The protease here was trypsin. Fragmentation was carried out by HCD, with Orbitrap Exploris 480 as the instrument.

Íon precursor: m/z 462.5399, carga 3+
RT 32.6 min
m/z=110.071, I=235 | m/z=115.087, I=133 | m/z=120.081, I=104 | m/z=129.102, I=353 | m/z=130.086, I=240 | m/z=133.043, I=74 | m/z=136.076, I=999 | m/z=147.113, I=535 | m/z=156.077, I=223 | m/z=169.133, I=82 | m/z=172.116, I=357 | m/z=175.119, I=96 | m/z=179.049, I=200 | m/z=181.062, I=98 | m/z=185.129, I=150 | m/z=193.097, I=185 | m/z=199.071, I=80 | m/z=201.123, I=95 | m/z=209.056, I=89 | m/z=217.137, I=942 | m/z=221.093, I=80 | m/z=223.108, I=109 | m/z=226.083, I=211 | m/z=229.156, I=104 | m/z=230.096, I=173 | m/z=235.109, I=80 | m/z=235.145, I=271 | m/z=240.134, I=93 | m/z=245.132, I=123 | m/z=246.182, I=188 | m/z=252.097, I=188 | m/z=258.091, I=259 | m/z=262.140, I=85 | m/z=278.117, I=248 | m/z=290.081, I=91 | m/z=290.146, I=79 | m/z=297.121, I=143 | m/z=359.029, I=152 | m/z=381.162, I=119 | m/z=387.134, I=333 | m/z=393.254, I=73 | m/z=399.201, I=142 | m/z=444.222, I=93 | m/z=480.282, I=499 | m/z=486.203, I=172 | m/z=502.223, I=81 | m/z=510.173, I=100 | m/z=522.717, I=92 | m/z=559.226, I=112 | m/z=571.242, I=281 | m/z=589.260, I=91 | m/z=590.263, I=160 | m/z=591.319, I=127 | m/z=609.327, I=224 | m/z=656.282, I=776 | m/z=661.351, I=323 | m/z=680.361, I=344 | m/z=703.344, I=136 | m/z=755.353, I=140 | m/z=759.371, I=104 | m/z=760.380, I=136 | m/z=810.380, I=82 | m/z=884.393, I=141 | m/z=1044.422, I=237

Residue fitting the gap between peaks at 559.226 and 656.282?
Here the gap is 97.056, a match for proline (P) with its residue mass of 97.053.

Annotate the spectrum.
147.113 (y1 +K); 262.140 (y2 +D); 399.201 (y3 +H); 559.226 (y4 +C[+57.0215]); 656.282 (y5 +P); 755.353 (y6 +V); 884.393 (y7 +E); 1044.422 (y8 +C[+57.0215]); 522.717 (y8 2+); 571.242 (y9 2+ +P); 381.162 (y9 3+); 245.132 (b2 +ML); 129.102 (y1-H2O); 130.086 (y1-NH3); 217.137 (a2); 387.134 (int PC[+57.0215]E); 486.203 (int PC[+57.0215]EV); 510.173 (int PC[+57.0215]HD); 110.071 (immonium H); 133.043 (immonium C(cam))

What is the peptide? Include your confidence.
- MLPC[+57.0215]EVPC[+57.0215]HDK [0.99]